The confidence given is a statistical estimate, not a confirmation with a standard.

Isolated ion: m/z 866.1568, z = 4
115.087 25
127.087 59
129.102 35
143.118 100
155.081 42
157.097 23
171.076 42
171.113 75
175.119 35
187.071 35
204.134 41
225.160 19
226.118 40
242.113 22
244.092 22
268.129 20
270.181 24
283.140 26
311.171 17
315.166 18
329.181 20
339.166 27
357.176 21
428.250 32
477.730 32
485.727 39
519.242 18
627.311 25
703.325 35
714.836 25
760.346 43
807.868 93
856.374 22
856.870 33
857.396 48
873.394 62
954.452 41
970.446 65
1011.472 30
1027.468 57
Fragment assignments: no ion series assigned
Proposed peptide: unassigned
Neutral mass: 3460.598 Da

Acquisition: Source organism: Homo sapiens. Laser capture microdissection of IFM or fascicle from 8 µm longitudinal sections, in-solution tryptic digestion, nanoLC (Ultimate 3000) on Q Exactive Orbitrap MS/MS. Sample details: material: anterior tibialis tendon; extract: fascicle (laser capture). Proteolysis: trypsin. Instrument: Q Exactive.